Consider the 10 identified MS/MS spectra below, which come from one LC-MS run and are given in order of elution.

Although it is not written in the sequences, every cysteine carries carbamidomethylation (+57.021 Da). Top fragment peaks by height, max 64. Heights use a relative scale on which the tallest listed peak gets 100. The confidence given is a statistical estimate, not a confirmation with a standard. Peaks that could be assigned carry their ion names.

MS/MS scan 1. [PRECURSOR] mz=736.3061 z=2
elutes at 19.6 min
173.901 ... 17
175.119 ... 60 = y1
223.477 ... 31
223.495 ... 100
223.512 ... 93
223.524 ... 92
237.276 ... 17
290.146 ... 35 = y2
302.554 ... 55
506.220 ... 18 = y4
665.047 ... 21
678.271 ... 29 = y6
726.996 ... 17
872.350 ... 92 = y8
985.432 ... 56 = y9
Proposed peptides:
1. GEDGQLGHGDTDDR, probability 90%
Theoretical neutral mass: 1470.5971 Da

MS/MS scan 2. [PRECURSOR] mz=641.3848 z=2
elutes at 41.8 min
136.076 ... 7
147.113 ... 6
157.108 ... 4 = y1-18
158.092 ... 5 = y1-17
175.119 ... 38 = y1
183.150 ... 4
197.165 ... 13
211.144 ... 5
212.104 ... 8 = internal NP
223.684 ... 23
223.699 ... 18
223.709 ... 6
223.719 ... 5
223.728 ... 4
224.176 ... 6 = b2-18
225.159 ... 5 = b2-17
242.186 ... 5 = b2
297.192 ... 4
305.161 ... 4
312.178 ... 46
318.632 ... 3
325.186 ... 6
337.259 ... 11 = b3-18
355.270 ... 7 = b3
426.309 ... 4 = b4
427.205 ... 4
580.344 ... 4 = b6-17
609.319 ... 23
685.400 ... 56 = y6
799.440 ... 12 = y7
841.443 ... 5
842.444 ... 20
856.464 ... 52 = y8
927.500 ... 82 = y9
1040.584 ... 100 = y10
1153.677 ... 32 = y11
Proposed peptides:
1. KLIAGNPTLAQR, probability 99%
Theoretical neutral mass: 1280.7565 Da

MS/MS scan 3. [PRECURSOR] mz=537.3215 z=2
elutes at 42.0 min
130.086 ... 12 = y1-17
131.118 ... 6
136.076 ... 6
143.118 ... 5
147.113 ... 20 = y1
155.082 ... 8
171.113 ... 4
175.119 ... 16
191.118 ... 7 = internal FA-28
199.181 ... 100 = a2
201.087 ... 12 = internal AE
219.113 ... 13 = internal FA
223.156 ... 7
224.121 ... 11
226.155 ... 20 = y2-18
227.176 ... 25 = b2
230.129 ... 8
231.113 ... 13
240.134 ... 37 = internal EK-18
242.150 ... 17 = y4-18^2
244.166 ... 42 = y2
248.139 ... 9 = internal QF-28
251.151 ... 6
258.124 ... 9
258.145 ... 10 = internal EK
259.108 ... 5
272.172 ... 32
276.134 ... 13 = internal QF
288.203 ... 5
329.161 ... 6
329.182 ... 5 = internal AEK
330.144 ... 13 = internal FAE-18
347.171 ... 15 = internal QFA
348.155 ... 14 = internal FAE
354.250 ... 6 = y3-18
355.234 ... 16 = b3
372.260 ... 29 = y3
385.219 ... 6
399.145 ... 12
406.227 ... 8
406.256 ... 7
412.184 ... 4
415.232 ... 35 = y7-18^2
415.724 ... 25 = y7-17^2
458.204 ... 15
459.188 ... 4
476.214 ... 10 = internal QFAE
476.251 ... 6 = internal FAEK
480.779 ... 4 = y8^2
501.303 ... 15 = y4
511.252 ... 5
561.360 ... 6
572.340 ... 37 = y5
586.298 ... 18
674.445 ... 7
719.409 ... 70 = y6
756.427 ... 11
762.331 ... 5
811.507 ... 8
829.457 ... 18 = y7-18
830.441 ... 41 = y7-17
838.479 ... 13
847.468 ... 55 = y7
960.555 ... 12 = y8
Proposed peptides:
1. IIQFAEKPK, probability 99%
Theoretical neutral mass: 1072.6281 Da

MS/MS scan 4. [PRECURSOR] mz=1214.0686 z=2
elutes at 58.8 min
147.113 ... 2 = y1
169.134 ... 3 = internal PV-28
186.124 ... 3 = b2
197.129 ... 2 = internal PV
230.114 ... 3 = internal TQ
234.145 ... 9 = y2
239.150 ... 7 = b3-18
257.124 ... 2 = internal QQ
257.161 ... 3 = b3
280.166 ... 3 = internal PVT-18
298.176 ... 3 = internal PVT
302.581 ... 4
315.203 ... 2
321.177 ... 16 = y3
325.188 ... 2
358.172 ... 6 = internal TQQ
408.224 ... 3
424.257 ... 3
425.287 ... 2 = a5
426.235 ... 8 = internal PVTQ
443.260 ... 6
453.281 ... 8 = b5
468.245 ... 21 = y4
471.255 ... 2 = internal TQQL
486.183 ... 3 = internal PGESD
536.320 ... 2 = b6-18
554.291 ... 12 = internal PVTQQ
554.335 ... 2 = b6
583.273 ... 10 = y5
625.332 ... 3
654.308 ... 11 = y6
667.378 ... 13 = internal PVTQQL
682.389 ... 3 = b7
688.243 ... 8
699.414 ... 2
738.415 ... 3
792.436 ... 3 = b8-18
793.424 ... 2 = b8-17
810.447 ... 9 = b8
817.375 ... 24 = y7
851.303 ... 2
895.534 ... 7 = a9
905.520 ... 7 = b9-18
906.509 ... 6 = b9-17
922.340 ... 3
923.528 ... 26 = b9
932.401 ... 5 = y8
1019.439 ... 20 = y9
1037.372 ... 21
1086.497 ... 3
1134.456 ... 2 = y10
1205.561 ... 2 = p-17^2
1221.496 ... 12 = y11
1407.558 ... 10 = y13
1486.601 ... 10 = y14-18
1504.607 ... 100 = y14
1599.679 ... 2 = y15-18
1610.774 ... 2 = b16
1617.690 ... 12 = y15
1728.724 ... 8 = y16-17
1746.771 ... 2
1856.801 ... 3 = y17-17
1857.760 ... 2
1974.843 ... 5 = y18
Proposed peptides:
1. GKAPVTQQLPGESDSDYADFSSK, probability 99%
Theoretical neutral mass: 2426.1238 Da

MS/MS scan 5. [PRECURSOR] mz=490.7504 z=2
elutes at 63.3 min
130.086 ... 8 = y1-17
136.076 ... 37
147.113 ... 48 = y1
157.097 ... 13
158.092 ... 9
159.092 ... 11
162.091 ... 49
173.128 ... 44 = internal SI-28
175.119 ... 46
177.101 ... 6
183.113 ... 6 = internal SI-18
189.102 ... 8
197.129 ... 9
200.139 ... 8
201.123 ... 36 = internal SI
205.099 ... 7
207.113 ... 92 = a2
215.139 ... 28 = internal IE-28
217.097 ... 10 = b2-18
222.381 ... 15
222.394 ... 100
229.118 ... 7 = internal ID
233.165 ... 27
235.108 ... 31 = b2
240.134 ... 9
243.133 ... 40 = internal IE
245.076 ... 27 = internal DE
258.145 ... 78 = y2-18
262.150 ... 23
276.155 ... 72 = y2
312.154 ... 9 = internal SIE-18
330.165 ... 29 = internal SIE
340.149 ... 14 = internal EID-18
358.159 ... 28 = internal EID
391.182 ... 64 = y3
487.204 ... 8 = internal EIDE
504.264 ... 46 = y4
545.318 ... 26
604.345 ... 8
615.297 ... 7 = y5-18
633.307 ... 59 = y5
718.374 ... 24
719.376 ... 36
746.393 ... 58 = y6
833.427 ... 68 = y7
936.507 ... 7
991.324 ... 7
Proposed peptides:
1. FSIEIDEK, probability 99%
Theoretical neutral mass: 979.4862 Da

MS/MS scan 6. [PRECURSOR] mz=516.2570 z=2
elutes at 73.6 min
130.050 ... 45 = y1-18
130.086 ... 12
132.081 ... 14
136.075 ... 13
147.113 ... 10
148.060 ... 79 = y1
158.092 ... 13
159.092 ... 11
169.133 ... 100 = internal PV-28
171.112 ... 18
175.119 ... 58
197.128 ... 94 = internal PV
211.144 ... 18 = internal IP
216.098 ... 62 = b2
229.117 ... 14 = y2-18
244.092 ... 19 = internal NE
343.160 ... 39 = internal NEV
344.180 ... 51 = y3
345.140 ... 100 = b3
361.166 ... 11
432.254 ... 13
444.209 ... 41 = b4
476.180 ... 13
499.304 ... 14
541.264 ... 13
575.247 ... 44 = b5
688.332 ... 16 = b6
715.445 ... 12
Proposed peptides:
1. TNEVMIPVE, probability 99%
Theoretical neutral mass: 1030.5005 Da

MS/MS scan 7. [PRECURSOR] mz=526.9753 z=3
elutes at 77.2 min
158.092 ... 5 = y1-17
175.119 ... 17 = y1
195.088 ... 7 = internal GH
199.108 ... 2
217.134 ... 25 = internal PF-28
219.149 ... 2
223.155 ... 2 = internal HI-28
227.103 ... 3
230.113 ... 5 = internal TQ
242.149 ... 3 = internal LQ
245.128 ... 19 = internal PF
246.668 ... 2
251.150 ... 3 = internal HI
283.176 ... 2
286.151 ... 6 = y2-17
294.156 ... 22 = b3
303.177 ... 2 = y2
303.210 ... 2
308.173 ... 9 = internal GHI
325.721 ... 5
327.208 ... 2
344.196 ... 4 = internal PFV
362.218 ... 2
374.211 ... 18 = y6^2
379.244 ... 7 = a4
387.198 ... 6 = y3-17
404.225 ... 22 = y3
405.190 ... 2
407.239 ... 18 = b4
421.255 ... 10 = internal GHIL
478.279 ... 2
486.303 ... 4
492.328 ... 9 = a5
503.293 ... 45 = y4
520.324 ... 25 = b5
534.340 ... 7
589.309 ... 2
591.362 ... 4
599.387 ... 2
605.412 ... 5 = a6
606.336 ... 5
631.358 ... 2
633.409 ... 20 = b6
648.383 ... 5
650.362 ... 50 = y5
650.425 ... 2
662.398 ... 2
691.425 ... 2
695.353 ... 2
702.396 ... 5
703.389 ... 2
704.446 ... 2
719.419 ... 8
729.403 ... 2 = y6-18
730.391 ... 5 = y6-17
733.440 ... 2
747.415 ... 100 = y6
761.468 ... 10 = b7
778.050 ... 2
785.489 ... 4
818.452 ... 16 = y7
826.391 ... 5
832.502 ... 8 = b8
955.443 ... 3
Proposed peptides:
1. VGHILLQAPFVTQR, probability 99%
Theoretical neutral mass: 1577.9042 Da

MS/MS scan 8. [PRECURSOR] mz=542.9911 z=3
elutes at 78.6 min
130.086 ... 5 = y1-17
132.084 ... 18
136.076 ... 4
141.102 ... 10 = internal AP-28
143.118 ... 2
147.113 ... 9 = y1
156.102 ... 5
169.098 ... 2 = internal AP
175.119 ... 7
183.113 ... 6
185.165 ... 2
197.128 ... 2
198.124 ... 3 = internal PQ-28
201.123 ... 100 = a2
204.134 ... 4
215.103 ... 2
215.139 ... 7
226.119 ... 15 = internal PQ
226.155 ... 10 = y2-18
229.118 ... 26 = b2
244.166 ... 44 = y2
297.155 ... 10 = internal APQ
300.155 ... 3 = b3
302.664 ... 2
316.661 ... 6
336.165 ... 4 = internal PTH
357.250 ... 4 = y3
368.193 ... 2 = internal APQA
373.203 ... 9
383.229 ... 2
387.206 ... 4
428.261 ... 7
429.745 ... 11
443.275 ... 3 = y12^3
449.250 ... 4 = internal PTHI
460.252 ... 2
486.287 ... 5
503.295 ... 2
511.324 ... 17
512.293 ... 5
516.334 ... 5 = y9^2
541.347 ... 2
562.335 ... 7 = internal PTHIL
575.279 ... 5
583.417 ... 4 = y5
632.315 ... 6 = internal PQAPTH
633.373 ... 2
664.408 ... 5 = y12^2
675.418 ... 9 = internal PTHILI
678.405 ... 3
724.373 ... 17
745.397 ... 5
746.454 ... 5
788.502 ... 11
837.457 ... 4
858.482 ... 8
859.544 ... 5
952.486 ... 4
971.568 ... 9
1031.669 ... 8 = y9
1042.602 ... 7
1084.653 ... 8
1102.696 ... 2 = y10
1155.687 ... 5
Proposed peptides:
1. DIAPQAPTHILIIPK, probability 99%
Theoretical neutral mass: 1625.9505 Da
Looks chimeric with: ELVDAFDLPDHVTR, 3+, precursor 542.94. Ions: y1 (175.119), y4 (512.293), y6 (724.373), y7 (837.457), y8 (952.486)

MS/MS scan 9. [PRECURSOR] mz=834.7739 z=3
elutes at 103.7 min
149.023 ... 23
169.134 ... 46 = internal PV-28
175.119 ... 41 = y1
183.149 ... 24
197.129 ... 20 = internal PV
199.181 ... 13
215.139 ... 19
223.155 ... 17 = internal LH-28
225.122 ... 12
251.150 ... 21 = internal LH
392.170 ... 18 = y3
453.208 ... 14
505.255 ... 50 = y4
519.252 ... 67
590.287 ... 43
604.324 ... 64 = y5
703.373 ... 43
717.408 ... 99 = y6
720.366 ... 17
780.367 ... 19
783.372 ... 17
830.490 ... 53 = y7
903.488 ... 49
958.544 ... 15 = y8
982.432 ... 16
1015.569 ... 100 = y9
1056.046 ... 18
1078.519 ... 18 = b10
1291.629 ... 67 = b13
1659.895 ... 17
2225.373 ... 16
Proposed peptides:
1. ALGDLLHDENVGGPVGQILVICGR, probability 90%
Theoretical neutral mass: 2501.3060 Da

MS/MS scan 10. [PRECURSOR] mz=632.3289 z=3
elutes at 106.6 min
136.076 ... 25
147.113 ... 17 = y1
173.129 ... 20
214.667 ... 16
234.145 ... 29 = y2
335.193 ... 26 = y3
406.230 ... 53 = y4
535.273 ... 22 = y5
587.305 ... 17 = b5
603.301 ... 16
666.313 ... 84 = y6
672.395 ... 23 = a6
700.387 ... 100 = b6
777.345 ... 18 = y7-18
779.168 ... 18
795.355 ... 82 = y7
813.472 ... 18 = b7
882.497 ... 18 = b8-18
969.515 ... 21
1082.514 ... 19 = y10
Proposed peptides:
1. KSIEEILSSLEMEATSK, probability 99%
Theoretical neutral mass: 1893.9605 Da

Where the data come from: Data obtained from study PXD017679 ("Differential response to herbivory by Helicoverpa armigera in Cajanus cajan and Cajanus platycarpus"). The sample material stems from Cajanus cajan. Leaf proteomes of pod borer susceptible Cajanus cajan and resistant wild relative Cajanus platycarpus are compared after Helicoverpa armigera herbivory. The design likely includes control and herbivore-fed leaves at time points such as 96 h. Leaf protein extraction, FASP digestion with trypsin, C18 stage-tip cleanup, LC-MS/MS on Q Exactive HF. Sample conditions: material: leaf. Digestion was done with trypsin. Which instrument? Q Exactive HF.